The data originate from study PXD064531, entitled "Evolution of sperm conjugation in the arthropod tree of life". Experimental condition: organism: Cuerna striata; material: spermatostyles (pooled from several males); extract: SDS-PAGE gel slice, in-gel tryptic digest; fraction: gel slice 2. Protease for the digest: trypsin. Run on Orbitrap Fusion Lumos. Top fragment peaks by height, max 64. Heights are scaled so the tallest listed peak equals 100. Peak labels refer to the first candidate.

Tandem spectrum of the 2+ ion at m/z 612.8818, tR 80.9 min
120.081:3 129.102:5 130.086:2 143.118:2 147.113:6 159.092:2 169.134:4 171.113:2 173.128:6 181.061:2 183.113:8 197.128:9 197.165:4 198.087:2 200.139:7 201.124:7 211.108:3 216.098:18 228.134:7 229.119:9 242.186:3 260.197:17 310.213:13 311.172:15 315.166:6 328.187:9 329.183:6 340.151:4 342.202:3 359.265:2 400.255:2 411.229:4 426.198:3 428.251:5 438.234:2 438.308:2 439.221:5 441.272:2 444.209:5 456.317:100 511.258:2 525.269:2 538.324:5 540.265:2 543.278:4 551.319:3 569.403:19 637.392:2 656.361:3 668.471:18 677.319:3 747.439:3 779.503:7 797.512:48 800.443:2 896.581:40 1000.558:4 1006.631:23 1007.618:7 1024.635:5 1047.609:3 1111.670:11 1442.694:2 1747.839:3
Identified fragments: 147.113 (y1), 260.197 (y2), 359.265 (y3), 456.317 (y4), 569.403 (y5), 668.471 (y6), 797.512 (y7), 896.581 (y8), 1024.635 (y9), 1111.670 (y10), 201.124 (b2), 329.183 (b3), 428.251 (b4), 656.361 (b6), 129.102 (y1-H2O), 130.086 (y1-NH3), 242.186 (y2-H2O), 438.308 (y4-H2O), 779.503 (y7-H2O), 1006.631 (y9-H2O), 1007.618 (y9-NH3), 183.113 (b2-H2O), 311.172 (b3-H2O), 540.265 (b5-NH3), 173.128 (a2), 400.255 (a4), 169.134 (int PV-CO), 197.128 (int PV), 198.087 (int SQ-H2O), 200.139 (int QV-CO), 211.108 (int VE-H2O), 216.098 (int SQ), 228.134 (int QV), 229.119 (int VE), 310.213 (int VIP), 315.166 (int SQV), 328.187 (int VEV), 342.202 (int EVI), 441.272 (int VEVI), 444.209 (int SQVE)
Suggested sequence: ISQVEVIPVLK, probability 0.99
Modified residues: none
Calculated mass: 1223.7489 Da
Error: +0.1 ppm
Backbone bonds with an ion: 10 of 10
From protein: Fibrous sheath-interacting protein 2 (g.27574, A0A1B6EJS3)
Precursor neutral mass: 1223.749 Da
Residues whose order the peaks leave open: none